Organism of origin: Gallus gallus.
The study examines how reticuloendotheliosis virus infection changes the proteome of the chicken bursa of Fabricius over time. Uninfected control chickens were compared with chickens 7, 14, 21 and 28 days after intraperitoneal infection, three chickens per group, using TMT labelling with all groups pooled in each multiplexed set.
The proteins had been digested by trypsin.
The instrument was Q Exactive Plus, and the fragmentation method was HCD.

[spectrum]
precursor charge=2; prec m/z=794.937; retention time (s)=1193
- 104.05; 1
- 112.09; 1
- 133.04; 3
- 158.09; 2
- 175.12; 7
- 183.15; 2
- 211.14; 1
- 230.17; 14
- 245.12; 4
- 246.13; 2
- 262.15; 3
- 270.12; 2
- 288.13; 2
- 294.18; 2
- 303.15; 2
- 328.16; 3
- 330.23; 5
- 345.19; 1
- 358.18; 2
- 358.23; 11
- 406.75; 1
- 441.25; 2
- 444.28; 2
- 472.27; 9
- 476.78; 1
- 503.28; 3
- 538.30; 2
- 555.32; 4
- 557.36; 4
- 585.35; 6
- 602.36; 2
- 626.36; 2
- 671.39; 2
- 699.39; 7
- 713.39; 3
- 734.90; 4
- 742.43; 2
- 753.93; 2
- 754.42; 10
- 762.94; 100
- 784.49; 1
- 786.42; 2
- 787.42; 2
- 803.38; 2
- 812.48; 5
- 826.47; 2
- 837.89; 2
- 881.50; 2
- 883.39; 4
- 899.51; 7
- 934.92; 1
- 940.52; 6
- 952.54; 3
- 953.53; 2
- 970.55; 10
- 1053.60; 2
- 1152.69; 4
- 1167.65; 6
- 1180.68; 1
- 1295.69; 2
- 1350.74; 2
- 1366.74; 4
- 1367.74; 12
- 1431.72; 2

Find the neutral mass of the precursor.
Evaluating 2 × (m/z − 1.00728) gives 1587.859 Da.

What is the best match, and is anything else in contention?
(tmt)-QNINLSAPIM(ox)SR, probability 0.99

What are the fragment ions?
175.12 y1+, 262.15 y2+, 358.23 b1+, 472.27 b2+, 585.35 b3+, 699.39 b4+, 812.48 b5+, 899.51 b6+, 970.55 b7+, 1180.68 b9+, 158.09 y1-NH3+, 245.12 y2-NH3+, 345.19 y3-CH4SO+, 555.32 y5-CH4SO+, 626.36 y6-CH4SO+, 713.39 y7-CH4SO+, 940.52 y9-CH4SO+, 1053.60 y10-CH4SO+, 1167.65 y11-CH4SO+, 881.50 b6-H2O+, 952.54 b7-H2O+, 330.23 a1+, 444.28 a2+, 557.36 a3+, 784.49 a5+, 1152.69 a9+, 762.94 precursor-CH4SO++, 786.42 precursor-NH3++, 358.18 internal-PIM(ox), 104.05 immonium M, 112.09 immonium R-NH3, 230.17 intact tag

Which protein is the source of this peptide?
DNA replication licensing factor MCM6 (RCJMB04_11p11, Q5ZKB2), residues 519 to 530 (not unique: other genes encoding it, 2).

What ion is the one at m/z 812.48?
What appears at m/z 812.48 is b5+, namely the first 5 residues (QNINL), charge 1+.

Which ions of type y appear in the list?
y1 and y2.